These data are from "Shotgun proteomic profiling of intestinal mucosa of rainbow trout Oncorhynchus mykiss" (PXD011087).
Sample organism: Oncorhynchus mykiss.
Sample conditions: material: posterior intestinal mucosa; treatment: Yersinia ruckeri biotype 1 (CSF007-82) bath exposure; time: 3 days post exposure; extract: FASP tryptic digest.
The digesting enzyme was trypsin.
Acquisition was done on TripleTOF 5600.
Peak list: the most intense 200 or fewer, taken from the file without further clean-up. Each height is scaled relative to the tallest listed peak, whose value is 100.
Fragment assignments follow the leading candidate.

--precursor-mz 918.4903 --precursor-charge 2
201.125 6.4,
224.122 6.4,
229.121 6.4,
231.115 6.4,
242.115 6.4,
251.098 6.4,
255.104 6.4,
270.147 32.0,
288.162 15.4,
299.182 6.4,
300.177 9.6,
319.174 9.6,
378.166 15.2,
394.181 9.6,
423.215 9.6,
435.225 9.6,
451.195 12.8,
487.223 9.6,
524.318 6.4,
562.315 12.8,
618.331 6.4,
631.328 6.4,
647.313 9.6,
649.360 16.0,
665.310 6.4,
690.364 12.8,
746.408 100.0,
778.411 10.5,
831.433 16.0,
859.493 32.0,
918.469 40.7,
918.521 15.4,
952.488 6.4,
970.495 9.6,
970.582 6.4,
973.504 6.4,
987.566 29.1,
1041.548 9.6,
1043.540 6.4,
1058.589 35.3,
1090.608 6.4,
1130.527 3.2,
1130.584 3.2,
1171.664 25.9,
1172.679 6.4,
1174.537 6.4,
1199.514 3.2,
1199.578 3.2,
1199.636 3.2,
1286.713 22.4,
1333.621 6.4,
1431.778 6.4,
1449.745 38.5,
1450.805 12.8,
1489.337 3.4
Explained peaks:
- 201.13: internal SL
- 229.12: internal DL
- 242.12: internal PSG
- 270.15: b3-H2O+
- 288.16: b3+
- 378.17: internal VYD
- 562.32: y6+
- 647.31: b6-H2O+
- 649.36: y7+
- 665.31: b6+
- 746.41: y8+
- 778.41: b7+
- 831.43: b8-H2O+
- 859.49: y9+
- 987.57: y10+
- 1041.55: y11-NH3+
- 1058.59: y11+
- 1171.66: y12+
- 1286.71: y13+
- 1431.78: y14-H2O+
- 1449.75: y14+
Top candidate: SSLVYDLAQLPSGSTGIK
Assignment confidence: 99%
Chemical formula: C81H134N20O28
Precursor mass error: -0.9 ppm
Matched intensity: 61%
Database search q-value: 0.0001
Order not shown by the fragments: S1-L3, G13-K18